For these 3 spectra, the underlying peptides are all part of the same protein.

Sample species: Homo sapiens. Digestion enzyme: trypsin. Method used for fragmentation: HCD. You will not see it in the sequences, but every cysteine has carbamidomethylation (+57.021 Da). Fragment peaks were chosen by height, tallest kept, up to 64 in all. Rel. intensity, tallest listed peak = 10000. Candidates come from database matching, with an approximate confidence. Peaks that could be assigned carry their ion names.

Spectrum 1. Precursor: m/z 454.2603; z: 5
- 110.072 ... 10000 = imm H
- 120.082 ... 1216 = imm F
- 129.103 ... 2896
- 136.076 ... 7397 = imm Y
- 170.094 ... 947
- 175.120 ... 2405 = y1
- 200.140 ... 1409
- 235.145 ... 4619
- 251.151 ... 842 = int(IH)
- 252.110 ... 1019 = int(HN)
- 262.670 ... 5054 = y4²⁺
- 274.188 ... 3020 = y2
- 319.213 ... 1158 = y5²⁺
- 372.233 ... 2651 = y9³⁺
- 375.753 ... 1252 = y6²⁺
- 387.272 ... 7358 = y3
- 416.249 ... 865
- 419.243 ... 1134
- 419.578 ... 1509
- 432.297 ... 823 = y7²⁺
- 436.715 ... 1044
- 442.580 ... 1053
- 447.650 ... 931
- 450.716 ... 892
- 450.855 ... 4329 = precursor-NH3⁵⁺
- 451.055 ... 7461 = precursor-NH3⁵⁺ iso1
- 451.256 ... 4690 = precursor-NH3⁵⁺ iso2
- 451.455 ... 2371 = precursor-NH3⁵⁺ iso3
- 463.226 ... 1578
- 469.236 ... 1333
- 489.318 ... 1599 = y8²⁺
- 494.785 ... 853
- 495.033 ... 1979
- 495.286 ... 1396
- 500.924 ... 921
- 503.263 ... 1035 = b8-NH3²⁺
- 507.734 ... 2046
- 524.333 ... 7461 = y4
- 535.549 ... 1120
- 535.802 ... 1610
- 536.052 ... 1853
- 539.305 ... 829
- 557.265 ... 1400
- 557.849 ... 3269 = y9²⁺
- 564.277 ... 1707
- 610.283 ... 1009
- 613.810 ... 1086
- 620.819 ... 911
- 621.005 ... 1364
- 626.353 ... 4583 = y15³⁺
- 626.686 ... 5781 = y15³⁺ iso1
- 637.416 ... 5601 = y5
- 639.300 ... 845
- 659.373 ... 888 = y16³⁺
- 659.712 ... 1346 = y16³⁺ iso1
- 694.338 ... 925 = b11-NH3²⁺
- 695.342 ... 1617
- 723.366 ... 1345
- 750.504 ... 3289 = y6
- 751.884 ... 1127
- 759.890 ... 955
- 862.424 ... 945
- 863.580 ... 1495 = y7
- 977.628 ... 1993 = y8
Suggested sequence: KYVFDRVNMHNLLIHLVR (prob. 99%)

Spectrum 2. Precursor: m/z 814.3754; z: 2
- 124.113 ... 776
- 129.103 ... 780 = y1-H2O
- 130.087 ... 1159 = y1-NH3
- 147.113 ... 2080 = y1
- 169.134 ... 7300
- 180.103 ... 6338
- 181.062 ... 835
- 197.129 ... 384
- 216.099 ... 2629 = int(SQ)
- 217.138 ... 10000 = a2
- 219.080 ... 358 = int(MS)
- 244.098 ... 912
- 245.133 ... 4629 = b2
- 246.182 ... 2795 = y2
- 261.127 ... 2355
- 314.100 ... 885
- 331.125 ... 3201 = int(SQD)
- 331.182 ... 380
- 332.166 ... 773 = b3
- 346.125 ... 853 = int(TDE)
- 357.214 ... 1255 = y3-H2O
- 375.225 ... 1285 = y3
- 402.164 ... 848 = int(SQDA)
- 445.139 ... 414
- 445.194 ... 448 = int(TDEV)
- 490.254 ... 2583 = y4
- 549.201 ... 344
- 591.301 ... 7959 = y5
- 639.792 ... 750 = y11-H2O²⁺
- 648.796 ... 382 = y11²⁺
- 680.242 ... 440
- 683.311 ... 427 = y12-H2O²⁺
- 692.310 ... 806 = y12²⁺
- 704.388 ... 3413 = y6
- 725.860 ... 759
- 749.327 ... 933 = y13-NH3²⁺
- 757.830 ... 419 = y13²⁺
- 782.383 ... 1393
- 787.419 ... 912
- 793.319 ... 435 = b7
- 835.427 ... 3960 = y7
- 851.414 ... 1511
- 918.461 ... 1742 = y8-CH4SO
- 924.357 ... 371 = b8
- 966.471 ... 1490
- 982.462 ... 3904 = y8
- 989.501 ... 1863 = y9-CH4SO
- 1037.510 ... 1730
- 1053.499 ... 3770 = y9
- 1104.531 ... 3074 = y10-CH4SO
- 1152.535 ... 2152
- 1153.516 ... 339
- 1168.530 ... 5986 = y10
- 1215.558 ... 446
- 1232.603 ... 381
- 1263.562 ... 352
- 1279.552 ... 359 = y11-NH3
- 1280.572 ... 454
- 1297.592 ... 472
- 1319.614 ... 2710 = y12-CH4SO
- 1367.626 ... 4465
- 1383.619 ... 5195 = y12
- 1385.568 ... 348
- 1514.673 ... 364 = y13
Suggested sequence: IMSQDAM(ox)MITDEVK (prob. 95%); alternatively IMSQDAMM(ox)ITDEVK (prob. 5%)

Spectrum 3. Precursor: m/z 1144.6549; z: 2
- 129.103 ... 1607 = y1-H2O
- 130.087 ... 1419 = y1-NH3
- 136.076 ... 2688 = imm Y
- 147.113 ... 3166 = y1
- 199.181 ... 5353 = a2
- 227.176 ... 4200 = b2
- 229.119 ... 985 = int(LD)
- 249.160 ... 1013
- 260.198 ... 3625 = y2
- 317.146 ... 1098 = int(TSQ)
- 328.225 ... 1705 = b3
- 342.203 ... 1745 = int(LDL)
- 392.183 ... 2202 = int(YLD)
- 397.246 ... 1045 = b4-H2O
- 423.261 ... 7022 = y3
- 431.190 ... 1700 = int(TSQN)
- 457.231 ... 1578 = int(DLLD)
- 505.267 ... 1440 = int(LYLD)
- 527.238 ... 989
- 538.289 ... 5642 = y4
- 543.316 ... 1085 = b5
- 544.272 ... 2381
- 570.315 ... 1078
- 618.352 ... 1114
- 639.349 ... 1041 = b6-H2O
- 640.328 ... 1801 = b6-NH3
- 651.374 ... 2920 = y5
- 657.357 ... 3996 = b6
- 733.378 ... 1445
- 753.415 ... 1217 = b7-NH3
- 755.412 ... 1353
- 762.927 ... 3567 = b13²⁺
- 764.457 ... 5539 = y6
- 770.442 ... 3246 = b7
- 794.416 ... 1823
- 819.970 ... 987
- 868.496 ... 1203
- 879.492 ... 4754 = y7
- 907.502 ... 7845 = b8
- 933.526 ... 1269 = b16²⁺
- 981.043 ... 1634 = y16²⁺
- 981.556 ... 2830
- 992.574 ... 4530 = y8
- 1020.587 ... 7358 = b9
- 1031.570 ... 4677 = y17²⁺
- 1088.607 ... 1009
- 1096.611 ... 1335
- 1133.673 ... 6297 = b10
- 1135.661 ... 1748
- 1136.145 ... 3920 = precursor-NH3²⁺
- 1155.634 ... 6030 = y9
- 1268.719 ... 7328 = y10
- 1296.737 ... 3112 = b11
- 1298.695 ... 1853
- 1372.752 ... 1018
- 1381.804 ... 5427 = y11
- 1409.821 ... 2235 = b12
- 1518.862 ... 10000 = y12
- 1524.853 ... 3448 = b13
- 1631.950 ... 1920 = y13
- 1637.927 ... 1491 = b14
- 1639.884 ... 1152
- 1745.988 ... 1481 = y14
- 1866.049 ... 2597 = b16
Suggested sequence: IITSQNIHLLYLDLLDYLK (prob. 99%)

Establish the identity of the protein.
Coiled-coil domain-containing protein 183 (CCDC183, Q5T5S1).

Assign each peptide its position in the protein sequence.
KYVFDRVNMHNLLIHLVR (98-115), IITSQNIHLLYLDLLDYLK (162-180), IMSQDAMMITDEVK (209-222).

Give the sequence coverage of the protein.
51/534 residues (10%).